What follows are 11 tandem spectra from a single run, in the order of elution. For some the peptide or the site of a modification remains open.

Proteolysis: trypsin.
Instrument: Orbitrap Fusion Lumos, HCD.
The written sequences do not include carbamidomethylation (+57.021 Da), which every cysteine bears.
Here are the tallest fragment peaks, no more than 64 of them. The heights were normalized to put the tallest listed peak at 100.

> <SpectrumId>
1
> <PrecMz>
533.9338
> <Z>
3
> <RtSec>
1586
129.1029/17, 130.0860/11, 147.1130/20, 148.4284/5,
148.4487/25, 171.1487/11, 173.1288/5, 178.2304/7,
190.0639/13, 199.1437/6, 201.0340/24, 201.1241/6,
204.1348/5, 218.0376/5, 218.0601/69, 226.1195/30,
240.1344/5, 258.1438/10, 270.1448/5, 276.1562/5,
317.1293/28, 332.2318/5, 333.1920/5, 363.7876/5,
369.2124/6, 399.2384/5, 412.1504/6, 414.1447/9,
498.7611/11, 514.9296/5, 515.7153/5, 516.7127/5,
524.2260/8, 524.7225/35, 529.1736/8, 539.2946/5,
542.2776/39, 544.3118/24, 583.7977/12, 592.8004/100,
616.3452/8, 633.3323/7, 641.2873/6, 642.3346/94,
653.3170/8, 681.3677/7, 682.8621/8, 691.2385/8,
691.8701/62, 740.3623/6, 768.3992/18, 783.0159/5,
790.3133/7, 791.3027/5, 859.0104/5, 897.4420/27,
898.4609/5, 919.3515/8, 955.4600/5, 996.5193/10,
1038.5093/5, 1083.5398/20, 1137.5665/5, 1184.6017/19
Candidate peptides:
- GCVVTSVESHPDGKK (confident)
Explained intensity: 68% | Backbone bonds with an ion: 12 of 14 | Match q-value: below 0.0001
Fragment assignments: 592.8004 y11^2, 642.3346 y12^2, 218.0601 b2, 691.8701 y13^2, 542.2776 y10^2, 317.1293 b3, 897.4420 y8, 544.3118 y5, 147.1130 y1, 1083.5398 y10, 1184.6017 y11, 768.3992 y7, 129.1029 y1-H2O, 190.0639 a2, 583.7977 y11-H2O^2, 498.7611 y9^2, 171.1487 internal VV-CO, 130.0860 y1-NH3, 996.5193 y9, 682.8621 y13-H2O^2, 633.3323 y12-H2O^2, 681.3677 y6, 199.1437 internal VV, 201.1241 internal VT, 332.2318 y3, 514.9296 y14^3, 173.1288 internal VT-CO

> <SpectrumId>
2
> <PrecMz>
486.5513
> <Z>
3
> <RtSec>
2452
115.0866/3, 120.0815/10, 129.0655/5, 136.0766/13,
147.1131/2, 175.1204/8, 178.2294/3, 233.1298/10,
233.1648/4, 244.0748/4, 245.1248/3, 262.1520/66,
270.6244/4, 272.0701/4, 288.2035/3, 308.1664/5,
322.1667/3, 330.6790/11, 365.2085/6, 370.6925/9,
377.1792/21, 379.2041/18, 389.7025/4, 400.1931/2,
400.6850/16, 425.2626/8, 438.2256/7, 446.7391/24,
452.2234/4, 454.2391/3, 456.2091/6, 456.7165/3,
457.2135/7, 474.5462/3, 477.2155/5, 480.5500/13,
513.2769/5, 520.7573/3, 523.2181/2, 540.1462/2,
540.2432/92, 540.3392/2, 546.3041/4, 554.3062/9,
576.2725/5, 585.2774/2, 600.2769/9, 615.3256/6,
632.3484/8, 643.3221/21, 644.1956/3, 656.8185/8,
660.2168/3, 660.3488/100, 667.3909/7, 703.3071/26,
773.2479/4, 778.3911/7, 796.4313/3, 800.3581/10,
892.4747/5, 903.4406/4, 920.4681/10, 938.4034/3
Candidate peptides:
- QCEDEELEHLR (probable)
Explained intensity: 11% | Backbone bonds with an ion: 8 of 10 | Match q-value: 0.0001
Fragment assignments: 480.5500 precursor-H2O^3, 554.3062 y4, 425.2626 y3, 175.1204 y1, 667.3909 y5, 576.2725 y9-H2O^2, 272.0701 b2-NH3, 773.2479 b6-H2O, 644.1956 b5-H2O, 796.4313 y6, 454.2391 y7-H2O^2, 288.2035 y2, 520.7573 y8^2, 585.2774 y9^2
Likely also present: FLRENPYYDSR [z=3] - 262.1520 y2, 377.1792 y3, 540.2432 y4, 546.3041 b4, 660.3488 b5, 703.3071 y5, 800.3581 y6, 920.4681 b7

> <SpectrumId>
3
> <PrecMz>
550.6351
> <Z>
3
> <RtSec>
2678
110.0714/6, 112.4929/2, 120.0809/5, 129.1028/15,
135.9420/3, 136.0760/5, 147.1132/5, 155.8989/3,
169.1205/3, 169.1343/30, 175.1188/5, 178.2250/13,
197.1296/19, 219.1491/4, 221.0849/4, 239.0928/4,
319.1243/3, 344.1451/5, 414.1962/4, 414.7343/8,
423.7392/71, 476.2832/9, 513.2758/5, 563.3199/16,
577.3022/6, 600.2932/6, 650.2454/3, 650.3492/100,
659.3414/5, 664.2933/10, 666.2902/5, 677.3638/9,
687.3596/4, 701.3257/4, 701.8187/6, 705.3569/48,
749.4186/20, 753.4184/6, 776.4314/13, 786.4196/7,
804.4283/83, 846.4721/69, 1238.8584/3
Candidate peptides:
- KYVGEAGVPVSSTISR (confident)
Explained intensity: 79% | Backbone bonds with an ion: 8 of 15 | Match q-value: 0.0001
Fragment assignments: 650.3492 y6, 804.4283 b8, 423.7392 y8^2, 846.4721 y8, 705.3569 b7, 169.1343 internal VP-CO, 749.4186 y7, 197.1296 internal VP, 563.3199 y5, 776.4314 a8, 476.2832 y4, 677.3638 a7, 414.7343 y8-H2O^2, 786.4196 b8-H2O, 577.3022 b5, 136.0760 Imm-Y, 175.1188 y1

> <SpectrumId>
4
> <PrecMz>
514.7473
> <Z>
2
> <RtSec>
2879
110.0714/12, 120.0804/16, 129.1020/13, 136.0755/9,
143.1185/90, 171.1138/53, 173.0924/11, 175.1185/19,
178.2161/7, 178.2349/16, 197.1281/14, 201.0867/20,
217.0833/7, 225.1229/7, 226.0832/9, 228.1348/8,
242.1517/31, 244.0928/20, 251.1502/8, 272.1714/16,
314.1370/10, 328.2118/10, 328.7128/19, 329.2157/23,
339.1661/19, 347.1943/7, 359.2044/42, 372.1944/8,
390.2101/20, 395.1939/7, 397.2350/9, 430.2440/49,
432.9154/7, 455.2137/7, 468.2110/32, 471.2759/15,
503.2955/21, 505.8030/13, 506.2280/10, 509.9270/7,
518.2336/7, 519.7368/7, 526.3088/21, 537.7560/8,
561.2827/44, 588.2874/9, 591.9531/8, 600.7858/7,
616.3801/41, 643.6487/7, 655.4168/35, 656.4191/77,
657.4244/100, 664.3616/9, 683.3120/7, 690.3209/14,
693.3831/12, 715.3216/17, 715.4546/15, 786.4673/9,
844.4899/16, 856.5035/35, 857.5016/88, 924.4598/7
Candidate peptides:
- (-17.03)-QLNEMASPR (confident)
Explained intensity: 20% | Backbone bonds with an ion: 7 of 8 | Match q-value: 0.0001
Fragment assignments: 430.2440 y4, 561.2827 y5, 359.2044 y3, 468.2110 b4, 339.1661 b3, 175.1185 y1, 272.1714 y2, 197.1281 a2, 690.3209 y6, 506.2280 precursor-NH3^2, 225.1229 b2
Likely also present: SPEVLLGSAR [z=2] - 314.1370 b3, 390.2101 y4, 503.2955 y5, 616.3801 y6, 844.4899 y8

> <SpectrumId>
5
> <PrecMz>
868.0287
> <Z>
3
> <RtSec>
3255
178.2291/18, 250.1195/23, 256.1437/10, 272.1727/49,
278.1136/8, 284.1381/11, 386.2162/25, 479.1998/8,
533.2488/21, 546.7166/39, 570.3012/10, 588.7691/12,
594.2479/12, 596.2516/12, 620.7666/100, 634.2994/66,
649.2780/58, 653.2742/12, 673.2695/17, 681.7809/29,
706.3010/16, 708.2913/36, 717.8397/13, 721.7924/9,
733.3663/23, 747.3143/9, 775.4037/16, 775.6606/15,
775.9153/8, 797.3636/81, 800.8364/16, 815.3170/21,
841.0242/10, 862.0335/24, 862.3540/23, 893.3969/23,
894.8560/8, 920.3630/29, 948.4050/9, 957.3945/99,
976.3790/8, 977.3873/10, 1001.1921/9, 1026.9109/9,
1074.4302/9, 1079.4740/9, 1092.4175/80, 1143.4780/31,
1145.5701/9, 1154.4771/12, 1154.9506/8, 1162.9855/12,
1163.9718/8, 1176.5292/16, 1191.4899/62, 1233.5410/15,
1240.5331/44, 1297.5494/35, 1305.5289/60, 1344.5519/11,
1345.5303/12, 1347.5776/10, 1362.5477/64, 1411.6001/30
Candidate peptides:
- NYCRNPDGDVNGPWCYTM(+15.99)NPR (confident)
Explained intensity: 89% | Backbone bonds with an ion: 16 of 20 | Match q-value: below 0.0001
Fragment assignments: 620.7666 y9^2, 957.3945 y7, 797.3636 y6, 1092.4175 b9, 634.2994 y5, 1362.5477 b12, 1191.4899 b10, 1305.5289 b11, 649.2780 y10^2, 272.1727 y2, 1240.5331 y9, 546.7166 b9^2, 708.2913 b5, 1297.5494 y10, 1143.4780 y8, 1411.6001 y11, 681.7809 b12^2, 920.3630 b7, 386.2162 y3, 862.0335 precursor-H2O^3, 893.3969 y7-CH4SO, 862.3540 precursor-NH3^3, 250.1195 a2, 733.3663 y6-CH4SO, 533.2488 y4, 673.2695 b12-NH3^2, 706.3010 y11^2, 1176.5292 y9-CH4SO, 775.6606 y19^3, 1162.9855 y19^2, 596.2516 b10^2, 1345.5303 b12-NH3, 594.2479 b4, 1154.4771 y19-NH3^2, 588.7691 y9-CH4SO^2, 653.2742 b11^2, 1344.5519 b12-H2O, 284.1381 internal PW, 977.3873 b8, 570.3012 y5-CH4SO, 256.1437 internal PW-CO, 721.7924 b13-NH3^2, 747.3143 y12-NH3^2, 1079.4740 y8-CH4SO, 1026.9109 b17-NH3^2, 976.3790 b16-NH3^2, 278.1136 b2, 894.8560 b15-NH3^2, 479.1998 y7^2

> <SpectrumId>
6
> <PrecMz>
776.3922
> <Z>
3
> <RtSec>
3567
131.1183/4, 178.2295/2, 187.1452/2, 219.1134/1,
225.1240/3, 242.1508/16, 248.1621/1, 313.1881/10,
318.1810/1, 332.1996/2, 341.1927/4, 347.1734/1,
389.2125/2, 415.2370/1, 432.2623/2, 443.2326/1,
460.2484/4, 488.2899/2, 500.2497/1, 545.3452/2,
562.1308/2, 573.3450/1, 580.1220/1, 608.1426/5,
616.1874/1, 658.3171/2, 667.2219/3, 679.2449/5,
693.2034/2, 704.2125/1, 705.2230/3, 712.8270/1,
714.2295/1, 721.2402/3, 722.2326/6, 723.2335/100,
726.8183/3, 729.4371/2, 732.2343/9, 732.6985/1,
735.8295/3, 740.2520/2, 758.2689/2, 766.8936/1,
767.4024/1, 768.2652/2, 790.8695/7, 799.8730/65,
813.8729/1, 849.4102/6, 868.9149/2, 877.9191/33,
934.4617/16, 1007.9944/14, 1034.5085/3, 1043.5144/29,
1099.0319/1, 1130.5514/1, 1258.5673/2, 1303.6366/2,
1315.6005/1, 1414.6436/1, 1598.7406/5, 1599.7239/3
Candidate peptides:
- LQAFLGVPGEGQGCTSRLDGHK (probable)
Explained intensity: 54% | Backbone bonds with an ion: 9 of 21 | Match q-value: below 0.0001
Fragment assignments: 799.8730 y15^2, 877.9191 y17^2, 1043.5144 y20^2, 934.4617 y18^2, 242.1508 b2, 1007.9944 y19^2, 313.1881 b3, 790.8695 y15-H2O^2, 849.4102 y16^2, 1598.7406 y15, 341.1927 y3, 225.1240 b2-NH3, 1034.5085 y20-H2O^2, 729.4371 b7, 332.1996 internal AFL, 658.3171 y12^2, 868.9149 y17-H2O^2, 545.3452 a5, 347.1734 internal QAF, 443.2326 b4-NH3, 1099.0319 y21-NH3^2, 318.1810 internal FLG, 219.1134 internal AF, 1130.5514 y10, 573.3450 b5

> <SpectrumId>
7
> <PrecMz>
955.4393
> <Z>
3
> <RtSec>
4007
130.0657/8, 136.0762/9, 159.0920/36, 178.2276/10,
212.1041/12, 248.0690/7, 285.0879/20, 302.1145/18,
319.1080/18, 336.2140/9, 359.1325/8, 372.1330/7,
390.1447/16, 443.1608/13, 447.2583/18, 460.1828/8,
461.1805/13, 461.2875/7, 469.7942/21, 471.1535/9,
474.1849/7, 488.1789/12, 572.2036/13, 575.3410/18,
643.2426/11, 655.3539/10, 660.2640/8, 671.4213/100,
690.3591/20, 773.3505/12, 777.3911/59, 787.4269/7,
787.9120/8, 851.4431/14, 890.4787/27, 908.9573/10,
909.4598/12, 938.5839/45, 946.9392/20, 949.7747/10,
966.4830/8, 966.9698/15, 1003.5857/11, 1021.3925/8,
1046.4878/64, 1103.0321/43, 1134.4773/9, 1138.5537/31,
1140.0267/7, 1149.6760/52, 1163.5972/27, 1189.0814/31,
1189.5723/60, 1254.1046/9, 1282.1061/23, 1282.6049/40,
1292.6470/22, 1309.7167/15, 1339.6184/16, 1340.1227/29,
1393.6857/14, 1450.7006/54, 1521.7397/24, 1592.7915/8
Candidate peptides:
- WDGETAICDDGATYCPNPGIPLGTRK (confident)
Explained intensity: 56% | Backbone bonds with an ion: 15 of 25 | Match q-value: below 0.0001
Fragment assignments: 671.4213 y6, 1046.4878 y19^2, 1149.6760 y11, 938.5839 y9, 1103.0321 y20^2, 1282.6049 y24^2 iso1, 159.0920 Imm-W, 1138.5537 y21^2, 1189.0814 y22^2, 1340.1227 y25^2 iso1, 1282.1061 y24^2, 469.7942 y9^2, 302.1145 b2, 575.3410 y11^2, 1339.6184 y25^2, 1309.7167 y12, 851.4431 y16^2, 488.1789 b4, 909.4598 y17^2 iso1, 212.1041 internal PN, 773.3505 b7, 949.7747 precursor-NH3^3, 655.3539 y12^2, 908.9573 y17^2, 336.2140 y6^2, 136.0762 Imm-Y, 660.2640 b6, 966.4830 y18^2, 359.1325 b3, 460.1828 a4, 461.2875 y4, 372.1330 internal CPN

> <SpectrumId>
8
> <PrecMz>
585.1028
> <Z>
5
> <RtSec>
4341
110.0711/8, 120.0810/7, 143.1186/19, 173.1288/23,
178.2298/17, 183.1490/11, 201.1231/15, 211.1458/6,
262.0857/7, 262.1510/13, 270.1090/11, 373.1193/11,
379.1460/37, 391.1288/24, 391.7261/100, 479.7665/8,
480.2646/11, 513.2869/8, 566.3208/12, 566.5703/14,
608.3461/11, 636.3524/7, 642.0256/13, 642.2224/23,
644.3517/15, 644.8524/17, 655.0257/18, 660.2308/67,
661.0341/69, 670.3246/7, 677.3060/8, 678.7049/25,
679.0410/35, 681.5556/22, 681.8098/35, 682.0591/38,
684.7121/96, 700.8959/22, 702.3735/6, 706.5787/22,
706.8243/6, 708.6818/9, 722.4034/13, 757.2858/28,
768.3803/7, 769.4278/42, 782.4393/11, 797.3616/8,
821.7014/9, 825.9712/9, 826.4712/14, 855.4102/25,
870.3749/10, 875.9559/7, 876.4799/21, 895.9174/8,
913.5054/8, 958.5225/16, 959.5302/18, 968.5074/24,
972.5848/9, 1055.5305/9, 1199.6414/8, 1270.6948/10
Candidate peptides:
- CTEPGDPLAGTATIHLYVKDPARPWR (confident)
Explained intensity: 53% | Backbone bonds with an ion: 15 of 25 | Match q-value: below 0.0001
Fragment assignments: 391.7261 y6^2, 684.7121 y18^3, 661.0341 y17^3, 660.2308 b6, 769.4278 y12^2, 757.2858 b7, 391.1288 b3, 642.2224 b6-H2O, 700.8959 y11^2, 876.4799 y14^2, 644.8524 y10^2 iso1, 644.3517 y10^2, 826.4712 y13^2 iso1, 722.4034 y19^3, 642.0256 y16^3, 373.1193 b3-H2O, 183.1490 internal PL-CO, 608.3461 y15^3, 782.4393 y6, 270.1090 internal PGD, 870.3749 b8, 825.9712 y13^2, 110.0711 Imm-H, 513.2869 y8^2, 262.0857 b2, 211.1458 internal PL

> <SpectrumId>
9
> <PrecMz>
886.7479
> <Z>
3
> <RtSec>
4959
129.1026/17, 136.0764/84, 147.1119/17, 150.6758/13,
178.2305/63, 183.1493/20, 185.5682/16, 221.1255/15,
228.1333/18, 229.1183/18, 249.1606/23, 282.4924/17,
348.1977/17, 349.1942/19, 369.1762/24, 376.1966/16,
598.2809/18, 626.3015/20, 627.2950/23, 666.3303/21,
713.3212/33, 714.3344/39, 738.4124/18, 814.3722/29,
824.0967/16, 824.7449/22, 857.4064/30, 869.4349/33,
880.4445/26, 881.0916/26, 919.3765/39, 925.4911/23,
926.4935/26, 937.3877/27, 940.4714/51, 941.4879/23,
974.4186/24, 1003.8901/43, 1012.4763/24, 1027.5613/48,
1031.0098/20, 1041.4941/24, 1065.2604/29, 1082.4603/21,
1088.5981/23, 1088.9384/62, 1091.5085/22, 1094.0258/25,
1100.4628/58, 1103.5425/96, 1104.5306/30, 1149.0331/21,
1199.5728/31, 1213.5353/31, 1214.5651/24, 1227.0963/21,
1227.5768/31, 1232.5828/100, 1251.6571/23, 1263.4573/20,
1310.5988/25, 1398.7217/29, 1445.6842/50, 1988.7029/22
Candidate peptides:
- YPTDTGSNTYLNVEYAMNYWKK (confident)
Explained intensity: 44% | Backbone bonds with an ion: 13 of 21 | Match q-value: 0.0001
Fragment assignments: 1232.5828 y9, 1103.5425 y8, 136.0764 Imm-Y, 1100.4628 b10, 940.4714 y7, 1445.6842 y11, 919.3765 b9-H2O, 714.3344 y11-H2O^2, 869.4349 y6, 1213.5353 b11, 1199.5728 y20^2, 937.3877 b9, 1214.5651 y9-H2O, 1012.4763 y16^2, 1091.5085 y18^2, 666.3303 y10^2, 1082.4603 b10-H2O, 1149.0331 y19^2, 228.1333 internal LN, 229.1183 internal VE, 129.1026 y1-H2O, 147.1119 y1

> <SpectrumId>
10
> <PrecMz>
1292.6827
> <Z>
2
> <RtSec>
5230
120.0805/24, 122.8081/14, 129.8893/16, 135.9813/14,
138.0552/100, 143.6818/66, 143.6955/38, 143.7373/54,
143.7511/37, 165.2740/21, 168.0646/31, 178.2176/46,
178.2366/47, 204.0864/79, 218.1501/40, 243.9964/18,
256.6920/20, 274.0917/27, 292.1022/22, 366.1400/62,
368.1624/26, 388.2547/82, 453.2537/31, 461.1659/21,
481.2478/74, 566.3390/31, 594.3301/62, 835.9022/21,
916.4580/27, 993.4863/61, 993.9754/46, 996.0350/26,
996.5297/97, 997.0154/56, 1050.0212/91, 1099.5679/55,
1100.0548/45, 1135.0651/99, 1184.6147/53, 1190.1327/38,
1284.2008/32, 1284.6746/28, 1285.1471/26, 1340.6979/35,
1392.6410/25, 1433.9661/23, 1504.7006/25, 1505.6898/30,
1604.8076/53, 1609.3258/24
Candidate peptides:
- YGFLLPESYIRPTCSEALVAVAK (possible)
Fragment assignments: 388.2547 y4, 481.2478 b4, 594.3301 b5, 218.1501 y2, 566.3390 a5, 453.2537 a4, 368.1624 b3, 996.0350 y18^2, 120.0805 Imm-F

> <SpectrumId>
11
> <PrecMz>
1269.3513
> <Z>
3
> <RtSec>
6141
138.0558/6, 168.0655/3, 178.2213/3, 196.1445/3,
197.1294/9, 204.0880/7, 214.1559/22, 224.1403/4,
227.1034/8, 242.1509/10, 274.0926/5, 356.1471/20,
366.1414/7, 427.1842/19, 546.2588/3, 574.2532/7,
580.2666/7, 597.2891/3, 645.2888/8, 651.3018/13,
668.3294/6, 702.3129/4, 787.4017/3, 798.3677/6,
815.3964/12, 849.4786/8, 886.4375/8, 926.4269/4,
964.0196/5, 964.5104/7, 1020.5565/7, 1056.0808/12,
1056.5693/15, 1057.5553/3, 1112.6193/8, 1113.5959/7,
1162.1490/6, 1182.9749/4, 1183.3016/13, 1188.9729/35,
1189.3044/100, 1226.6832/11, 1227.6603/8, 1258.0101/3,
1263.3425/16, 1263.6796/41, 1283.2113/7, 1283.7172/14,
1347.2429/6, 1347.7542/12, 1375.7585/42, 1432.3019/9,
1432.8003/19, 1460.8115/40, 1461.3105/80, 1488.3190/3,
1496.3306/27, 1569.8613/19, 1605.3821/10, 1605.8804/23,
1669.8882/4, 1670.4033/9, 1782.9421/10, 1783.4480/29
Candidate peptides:
- QLPEEAFAGLGQLEVLALNDNQLQELRPGGFLGLR (confident)
Explained intensity: 87% | Backbone bonds with an ion: 17 of 34 | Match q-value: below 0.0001
Fragment assignments: 1189.3044 y33^3 iso1, 1461.3105 y27^2 iso1, 1375.7585 y25^2, 1263.6796 precursor-NH3^3, 1460.8115 y27^2, 1188.9729 y33^3, 1783.4480 y33^2 iso1, 1496.3306 y28^2, 1605.8804 y30^2 iso1, 214.1559 a2, 356.1471 internal PEE, 427.1842 internal PEEA, 1432.8003 y26^2 iso1, 1569.8613 y29^2, 1263.3425 precursor-H2O^3, 1283.7172 y23^2 iso1, 651.3018 b6-NH3, 1347.7542 y24^2 iso1, 1056.0808 y19^2, 815.3964 b7, 1226.6832 y22^2, 242.1509 b2, 1605.3821 y30^2, 1782.9421 y33^2, 1670.4033 y31^2 iso1, 1432.3019 y26^2, 849.4786 y15^2, 645.2888 internal PEEAFA, 227.1034 internal PE, 1112.6193 y20^2, 886.4375 b8, 574.2532 internal PEEAF, 1020.5565 y18^2, 1283.2113 y23^2, 580.2666 b5-NH3, 798.3677 b7-NH3, 1162.1490 y21^2, 1347.2429 y24^2, 668.3294 b6, 964.0196 y17^2, 224.1403 b2-H2O, 926.4269 b9-NH3, 1669.8882 y31^2, 787.4017 a7, 597.2891 b5